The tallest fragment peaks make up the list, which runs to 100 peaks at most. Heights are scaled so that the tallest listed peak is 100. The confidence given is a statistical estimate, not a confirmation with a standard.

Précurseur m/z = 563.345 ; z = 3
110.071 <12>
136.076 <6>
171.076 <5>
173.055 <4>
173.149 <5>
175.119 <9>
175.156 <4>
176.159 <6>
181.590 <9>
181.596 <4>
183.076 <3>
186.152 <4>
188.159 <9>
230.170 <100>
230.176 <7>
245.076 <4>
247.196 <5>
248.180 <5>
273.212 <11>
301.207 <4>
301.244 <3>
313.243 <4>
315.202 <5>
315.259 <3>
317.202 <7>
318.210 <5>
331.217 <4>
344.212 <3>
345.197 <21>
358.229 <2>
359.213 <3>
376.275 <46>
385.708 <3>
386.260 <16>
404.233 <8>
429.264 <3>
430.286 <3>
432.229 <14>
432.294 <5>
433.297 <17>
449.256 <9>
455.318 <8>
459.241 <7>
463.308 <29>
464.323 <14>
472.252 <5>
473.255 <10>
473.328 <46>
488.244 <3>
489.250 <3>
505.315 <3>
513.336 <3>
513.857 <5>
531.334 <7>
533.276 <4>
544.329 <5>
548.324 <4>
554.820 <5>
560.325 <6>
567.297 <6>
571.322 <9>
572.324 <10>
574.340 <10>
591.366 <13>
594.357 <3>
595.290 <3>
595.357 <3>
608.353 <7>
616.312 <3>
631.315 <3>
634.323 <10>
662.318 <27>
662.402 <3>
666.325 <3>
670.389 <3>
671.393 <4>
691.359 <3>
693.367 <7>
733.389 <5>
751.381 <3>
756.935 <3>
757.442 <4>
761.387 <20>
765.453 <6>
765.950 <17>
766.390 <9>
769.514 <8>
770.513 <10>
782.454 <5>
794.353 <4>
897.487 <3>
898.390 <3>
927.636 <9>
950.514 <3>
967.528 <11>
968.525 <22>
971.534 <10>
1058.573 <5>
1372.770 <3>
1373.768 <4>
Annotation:
230.170: tag ion
473.328: y2
376.275: y1
662.318: b4
345.197: b1
761.387: b5
432.229: b2
464.323: y4++
634.323: a4
927.636: y4
404.233: a2
455.318: y2-H2O
608.353: b7++
317.202: a1
733.389: a5
513.857: y5++
533.276: b3
Candidate: (tmt)-DSTEVPK(tmt)PK(tmt) (99%)
Theoretical neutral mass: 1687.0125 Da
Matched intensity: 41%
Backbone bonds with an ion: 7 of 8
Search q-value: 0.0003
Neutral mass: 1687.013 Da
Residues the ladder does not order: P6-K7

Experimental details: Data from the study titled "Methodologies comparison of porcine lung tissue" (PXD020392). The sample derives from Sus scrofa domesticus. The sample: material: lung tissue; tmt mix: control and hydrogen sulfide inhalation lung samples; fraction: fraction 4. Peptides were generated by digestion with trypsin. Spectra were acquired by HCD fragmentation; the instrument was Orbitrap Fusion Lumos.